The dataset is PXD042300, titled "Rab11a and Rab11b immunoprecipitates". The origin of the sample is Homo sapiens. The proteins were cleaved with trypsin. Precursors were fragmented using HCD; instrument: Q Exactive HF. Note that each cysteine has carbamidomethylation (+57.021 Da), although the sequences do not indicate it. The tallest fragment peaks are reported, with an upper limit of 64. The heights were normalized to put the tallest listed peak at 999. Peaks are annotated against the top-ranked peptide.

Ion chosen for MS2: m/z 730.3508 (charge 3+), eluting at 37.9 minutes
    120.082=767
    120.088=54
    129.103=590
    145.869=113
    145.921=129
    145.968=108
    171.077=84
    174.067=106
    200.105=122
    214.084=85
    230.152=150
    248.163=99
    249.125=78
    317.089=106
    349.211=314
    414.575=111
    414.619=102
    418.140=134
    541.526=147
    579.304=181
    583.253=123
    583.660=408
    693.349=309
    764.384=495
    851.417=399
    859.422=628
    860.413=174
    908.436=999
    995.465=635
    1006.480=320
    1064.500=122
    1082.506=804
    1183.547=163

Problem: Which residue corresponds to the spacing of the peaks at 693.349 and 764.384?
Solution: The gap amounts to 71.035; the matching residue is alanine (A) at residue mass 71.037.

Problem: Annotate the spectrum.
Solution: 248.163 [y2 +TK], 349.211 [y3 +T], 579.304 [y5 +TE], 693.349 [y6 +N], 764.384 [y7 +A], 851.417 [y8 +S], 908.436 [y9 +G], 995.465 [y10 +S], 1082.506 [y11 +S], 1183.547 [y12 +T], 230.152 [b2 +TK], 859.422 [b8], 129.103 [y1-H2O], 1064.500 [y11-H2O], 249.125 [internal-FT], 120.082 [imm(F)]

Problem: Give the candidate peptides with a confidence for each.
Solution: TKSENGLEFTSSGSANTETTK
Estimated confidence: 99%

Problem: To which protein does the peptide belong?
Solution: Non-selective voltage-gated ion channel VDAC1 (VDAC1, P21796), residues 33 to 53.

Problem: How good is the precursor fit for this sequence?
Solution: Error +8.0 ppm vs. calculated m/z 730.3450.